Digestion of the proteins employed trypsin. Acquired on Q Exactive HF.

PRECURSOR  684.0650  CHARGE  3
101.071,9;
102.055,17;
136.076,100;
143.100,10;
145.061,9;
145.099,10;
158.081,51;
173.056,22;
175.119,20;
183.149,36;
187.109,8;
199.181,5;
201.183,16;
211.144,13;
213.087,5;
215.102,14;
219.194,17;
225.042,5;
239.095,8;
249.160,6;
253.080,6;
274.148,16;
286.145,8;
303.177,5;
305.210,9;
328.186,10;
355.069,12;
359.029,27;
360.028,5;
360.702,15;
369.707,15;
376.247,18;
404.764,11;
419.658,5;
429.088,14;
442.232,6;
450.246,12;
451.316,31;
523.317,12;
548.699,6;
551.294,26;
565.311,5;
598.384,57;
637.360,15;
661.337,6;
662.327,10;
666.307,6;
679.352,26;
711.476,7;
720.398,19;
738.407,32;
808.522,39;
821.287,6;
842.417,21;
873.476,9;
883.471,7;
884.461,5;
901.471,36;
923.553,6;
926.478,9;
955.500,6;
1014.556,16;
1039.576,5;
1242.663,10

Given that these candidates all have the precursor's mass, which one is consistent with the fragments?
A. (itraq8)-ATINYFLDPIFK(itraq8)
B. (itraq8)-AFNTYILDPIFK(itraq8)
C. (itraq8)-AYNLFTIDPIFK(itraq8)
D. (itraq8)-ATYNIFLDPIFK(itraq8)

Best fit: B
Series b and y, matched ions: 9 for A, 13 for B, 9 for C and 9 for D.

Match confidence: confident
What each peak is:
mz,ion
451.316,y1
598.384,y2
711.476,y3
808.522,y4
404.764,y4^2
923.553,y5
376.247,b1
523.317,b2
637.360,b3
738.407,b4
901.471,b5
1014.556,b6
1242.663,b8
720.398,b4-H2O
873.476,a5
183.149,int. PI-CO
211.144,int. PI
213.087,int. DP
136.076,imm. Y
305.210,cleaved tag